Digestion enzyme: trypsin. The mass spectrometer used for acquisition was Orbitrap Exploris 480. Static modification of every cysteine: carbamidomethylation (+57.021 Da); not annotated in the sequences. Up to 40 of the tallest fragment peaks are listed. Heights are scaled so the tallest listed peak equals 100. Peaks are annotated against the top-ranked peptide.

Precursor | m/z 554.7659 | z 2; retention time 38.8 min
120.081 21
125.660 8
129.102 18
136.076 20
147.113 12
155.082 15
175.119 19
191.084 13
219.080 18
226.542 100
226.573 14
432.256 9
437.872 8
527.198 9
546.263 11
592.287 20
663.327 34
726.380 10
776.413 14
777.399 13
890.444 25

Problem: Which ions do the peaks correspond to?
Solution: 175.119 is y1 +R, 432.256 is y4 +IGS, 592.287 is y5 +C, 663.327 is y6 +A, 776.413 is y7 +L, 890.444 is y8 +N, 219.080 is b2 +M(+15.99)A, 155.082 is b2-CH4SO, 191.084 is a2

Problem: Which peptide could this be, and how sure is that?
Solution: M(+15.99)ANLACIGSR
How sure: confident, 99%